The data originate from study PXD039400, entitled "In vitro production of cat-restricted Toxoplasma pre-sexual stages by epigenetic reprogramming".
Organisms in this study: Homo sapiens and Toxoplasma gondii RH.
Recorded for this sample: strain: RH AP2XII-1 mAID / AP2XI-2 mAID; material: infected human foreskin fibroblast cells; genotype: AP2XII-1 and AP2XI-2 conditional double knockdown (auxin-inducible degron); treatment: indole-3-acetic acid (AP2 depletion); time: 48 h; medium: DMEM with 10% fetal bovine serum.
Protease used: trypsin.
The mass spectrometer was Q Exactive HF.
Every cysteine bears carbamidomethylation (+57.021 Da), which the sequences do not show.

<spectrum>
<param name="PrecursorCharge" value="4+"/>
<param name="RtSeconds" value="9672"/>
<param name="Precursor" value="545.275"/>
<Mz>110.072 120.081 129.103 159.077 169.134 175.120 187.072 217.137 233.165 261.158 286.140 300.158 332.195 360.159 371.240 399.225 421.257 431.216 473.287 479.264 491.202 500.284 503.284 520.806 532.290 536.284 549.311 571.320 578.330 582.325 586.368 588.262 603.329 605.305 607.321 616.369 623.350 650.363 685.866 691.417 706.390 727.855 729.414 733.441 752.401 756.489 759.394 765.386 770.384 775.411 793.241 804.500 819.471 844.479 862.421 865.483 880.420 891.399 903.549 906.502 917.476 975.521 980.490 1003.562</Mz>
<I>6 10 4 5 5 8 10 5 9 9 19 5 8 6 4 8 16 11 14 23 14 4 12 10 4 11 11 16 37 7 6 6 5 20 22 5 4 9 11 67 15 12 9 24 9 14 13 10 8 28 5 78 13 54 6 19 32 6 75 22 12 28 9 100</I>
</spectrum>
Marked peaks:
| m/z | ion |
|---|---|
| 175.120 | y1 +R |
| 421.257 | y3 +VF |
| 536.284 | y4 +D |
| 607.321 | y5 +A |
| 706.390 | y6 +V |
| 819.471 | y7 +L |
| 906.502 | y8 +S |
| 1003.562 | y9 +P |
| 491.202 | b4 |
| 891.399 | b8 |
| 588.262 | b10 2+ +FH |
| 110.072 | immonium H |
| 120.081 | immonium F |
Proposed peptide: HSHEIETGFHPSLVADVFR, 99%
Modifications: none; Explained intensity: 23%; Bond coverage: 10 of 18; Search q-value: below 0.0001
Probably co-isolated: DAVLLVFANK, 2+, precursor 545.32. Ions: b2 187.072, y2 261.158, b3 286.140, y3 332.195, b4 399.225, y4 479.264, y5 578.330, y6 691.417, y7 804.500